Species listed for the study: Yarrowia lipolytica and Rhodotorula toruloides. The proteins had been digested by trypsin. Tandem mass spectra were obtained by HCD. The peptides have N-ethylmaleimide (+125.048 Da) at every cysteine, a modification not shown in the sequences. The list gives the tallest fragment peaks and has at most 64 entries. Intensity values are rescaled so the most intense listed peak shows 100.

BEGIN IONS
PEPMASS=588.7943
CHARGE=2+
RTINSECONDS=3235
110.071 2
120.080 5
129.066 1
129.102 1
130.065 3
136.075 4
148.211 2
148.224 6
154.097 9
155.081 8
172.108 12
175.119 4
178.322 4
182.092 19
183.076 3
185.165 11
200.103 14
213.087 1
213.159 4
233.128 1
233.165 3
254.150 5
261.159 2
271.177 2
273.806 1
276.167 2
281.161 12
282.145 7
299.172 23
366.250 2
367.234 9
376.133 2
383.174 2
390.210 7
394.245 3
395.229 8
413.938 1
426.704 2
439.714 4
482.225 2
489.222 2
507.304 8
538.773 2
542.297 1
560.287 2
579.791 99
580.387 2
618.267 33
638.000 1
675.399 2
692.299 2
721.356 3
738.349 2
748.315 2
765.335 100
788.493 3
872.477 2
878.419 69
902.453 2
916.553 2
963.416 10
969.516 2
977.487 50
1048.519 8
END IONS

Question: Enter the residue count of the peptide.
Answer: Length: 9 residues.

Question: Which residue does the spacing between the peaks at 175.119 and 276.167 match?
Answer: The gap amounts to 101.048; the matching residue is threonine (T) at residue mass 101.048.

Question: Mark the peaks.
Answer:
120.080	Imm-F
172.108	a2
175.119	y1
182.092	b2-H2O
183.076	b2-NH3
185.165	int VI-CO
200.103	b2
213.159	int VI
233.165	int IF-CO
261.159	int IF
271.177	a3
276.167	y2
281.161	b3-H2O
282.145	b3-NH3
299.172	b3
376.133	int FC
383.174	y5++
390.210	y3
394.245	b4-H2O
395.229	b4-NH3
439.714	y6++
542.297	b5-NH3
579.791	p-H2O++
618.267	y4
748.315	y5-NH3
765.335	y5
878.419	y6
977.487	y7
1048.519	y8

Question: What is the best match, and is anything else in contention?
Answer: QAVIFCNTR, 99%

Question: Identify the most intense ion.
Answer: That's y5 at m/z 765.335, in other words the last 5 residues (FCNTR), charge 1+.

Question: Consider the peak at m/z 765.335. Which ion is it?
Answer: m/z 765.335 = y5; the last 5 residues (FCNTR), charge 1+.